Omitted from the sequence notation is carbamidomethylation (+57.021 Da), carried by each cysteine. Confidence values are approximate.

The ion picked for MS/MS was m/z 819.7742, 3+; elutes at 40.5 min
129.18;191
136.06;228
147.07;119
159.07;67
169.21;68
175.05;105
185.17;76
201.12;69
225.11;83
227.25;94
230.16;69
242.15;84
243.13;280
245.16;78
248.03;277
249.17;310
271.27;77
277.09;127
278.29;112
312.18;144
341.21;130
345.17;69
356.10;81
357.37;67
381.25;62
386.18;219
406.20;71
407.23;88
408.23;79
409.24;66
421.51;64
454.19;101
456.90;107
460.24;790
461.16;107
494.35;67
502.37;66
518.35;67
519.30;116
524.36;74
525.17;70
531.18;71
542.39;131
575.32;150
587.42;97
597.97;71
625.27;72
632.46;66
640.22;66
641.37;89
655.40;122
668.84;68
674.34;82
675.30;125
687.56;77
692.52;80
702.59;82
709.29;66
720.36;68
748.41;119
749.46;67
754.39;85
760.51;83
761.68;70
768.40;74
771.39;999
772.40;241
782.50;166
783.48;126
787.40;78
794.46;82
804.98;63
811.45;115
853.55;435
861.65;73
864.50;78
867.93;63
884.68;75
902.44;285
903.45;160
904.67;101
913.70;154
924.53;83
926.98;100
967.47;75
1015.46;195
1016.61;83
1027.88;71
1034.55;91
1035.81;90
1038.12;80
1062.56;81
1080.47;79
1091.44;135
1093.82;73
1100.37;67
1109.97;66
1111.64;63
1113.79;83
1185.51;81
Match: IYNQLGVIKENGLLMPVDPDTK [firm]
Calculated mass: 2456.2985 Da | Error: +0.9 ppm | Precursor neutral mass: 2456.301 Da
Explained peaks: 147.07 is y1 +K; 248.03 is y2 +T; 460.24 is y4 +PD; 575.32 is y5 +D; 674.34 is y6 +V; 771.39 is y7 +P; 386.18 is y7 2+; 902.44 is y8 +M; 1015.46 is y9 +L; 1185.51 is y11 +GL; 913.70 is y17 2+; 1034.55 is y19 2+ +QL; 277.09 is b2 +IY; 519.30 is b4 +NQ; 632.46 is b5 +L; 230.16 is y2-H2O; 754.39 is y7-NH3; 1111.64 is y10-NH3; 249.17 is a2; 136.06 is immonium Y; 461.16 is y4 isotope; 772.40 is y7 isotope; 903.45 is y8 isotope; 1016.61 is y9 isotope

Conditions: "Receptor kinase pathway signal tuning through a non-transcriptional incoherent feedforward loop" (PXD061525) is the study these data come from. Species of origin: Arabidopsis thaliana. Conditions of this sample: treatment: mock; material: seedlings; time: 2 h treatment; extract: anti-GFP immunoprecipitate, MAKR5 gel band 60-100 kDa. The protease here was trypsin. Data acquired on Orbitrap Fusion. Fragments were measured at unit resolution, so match them within 0.5 m/z.